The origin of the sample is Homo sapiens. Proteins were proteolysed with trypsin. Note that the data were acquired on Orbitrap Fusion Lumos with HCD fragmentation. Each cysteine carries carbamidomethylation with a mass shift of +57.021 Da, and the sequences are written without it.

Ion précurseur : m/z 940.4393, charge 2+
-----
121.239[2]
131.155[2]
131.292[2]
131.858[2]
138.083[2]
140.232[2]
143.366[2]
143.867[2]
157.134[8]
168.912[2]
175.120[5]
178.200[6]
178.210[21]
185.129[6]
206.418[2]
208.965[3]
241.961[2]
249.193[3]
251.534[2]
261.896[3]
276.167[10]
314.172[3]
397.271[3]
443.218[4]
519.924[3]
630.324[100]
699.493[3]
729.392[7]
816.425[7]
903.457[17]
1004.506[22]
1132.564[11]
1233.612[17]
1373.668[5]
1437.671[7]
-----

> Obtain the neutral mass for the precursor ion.
The calculation (m/z − 1.00728) × 2 returns 1878.864 Da.

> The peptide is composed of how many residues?
A total of 17 residues.

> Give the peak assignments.
157.13 is a2 | 175.12 is y1 | 185.13 is b2 | 276.17 is y2 | 314.17 is b3 | 443.22 is b4 | 630.32 is y5 | 729.39 is y6 | 816.43 is y7 | 903.46 is y8 | 1004.51 is y9 | 1132.56 is y10 | 1233.61 is y11 | 1373.67 is y13-CH4SO | 1437.67 is y13

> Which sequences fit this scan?
1. ALEEGM(ox)TQTSSVPQETR | 0.99

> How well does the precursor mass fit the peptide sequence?
Compared with the calculated m/z (940.4387), the error amounts to +0.6 ppm.